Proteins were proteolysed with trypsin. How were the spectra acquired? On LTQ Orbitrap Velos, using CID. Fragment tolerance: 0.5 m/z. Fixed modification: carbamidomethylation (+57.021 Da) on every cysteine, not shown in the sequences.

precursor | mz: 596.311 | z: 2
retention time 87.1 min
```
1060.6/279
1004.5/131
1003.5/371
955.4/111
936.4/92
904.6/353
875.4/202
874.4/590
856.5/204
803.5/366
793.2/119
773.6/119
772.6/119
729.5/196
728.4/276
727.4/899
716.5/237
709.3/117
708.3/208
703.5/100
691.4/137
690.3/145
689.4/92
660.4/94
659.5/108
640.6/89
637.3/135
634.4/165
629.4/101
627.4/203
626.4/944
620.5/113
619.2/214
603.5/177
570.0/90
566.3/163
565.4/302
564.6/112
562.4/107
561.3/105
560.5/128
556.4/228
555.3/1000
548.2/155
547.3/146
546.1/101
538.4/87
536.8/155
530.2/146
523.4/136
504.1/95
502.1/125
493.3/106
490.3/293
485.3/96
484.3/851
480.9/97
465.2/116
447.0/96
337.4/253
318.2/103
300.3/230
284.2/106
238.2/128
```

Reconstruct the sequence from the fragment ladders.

The neutral mass is 1190.607 Da for the 2+ precursor at m/z 596.311.

For the y series, read from the C-terminus and start from water plus a proton (19.018):
y? 238.2: +219.2 = an unassigned stretch
y? 337.4: +99.2 = V
y? 484.3: +146.9 = F
y? 555.3: +71.0 = A
y? 626.4: +71.1 = A
y? 727.4: +101.0 = T
y? 874.4: +147.0 = F
y? 1003.5: +129.1 = E
How far from the last y ion to MH+? 188.1 = a gap, perhaps G + M, or S + T

Reading from the N-terminal end, the b series starts at a proton (1.007):
b? 318.2: +317.2 = a gap, perhaps M + W
b? 465.2: +147.0 = F
b? 637.3: +172.1 = a gap, perhaps A + T, or D + G
b? 708.3: +71.0 = A

So far the sequence reads [188.1]EFTAAFV[219.2], with masses in place of the unread parts.

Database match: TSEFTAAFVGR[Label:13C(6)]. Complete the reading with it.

188.1 = TS (calculated 188.080)
219.2 = GR[Label:13C(6)] (calculated 219.143)
Its calculated mass is 1190.603 Da, and the precursor gives 1190.607.

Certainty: 99%
Peaks accounted for:
555.3 y5
626.4 y6
727.4 y7
484.3 y4
874.4 y8
1003.5 y9
728.4 y7+i
337.4 y3
556.4 y5+i
619.2 b6-18
708.3 b7
856.5 y8-18
627.4 y6+i
875.4 y8+i
548.2 b5-18
690.3 b7-18
637.3 b6
1004.5 y9+i
238.2 y2
709.3 b7+i
465.2 b4
318.2 b3
485.3 y4+i
936.4 b9-18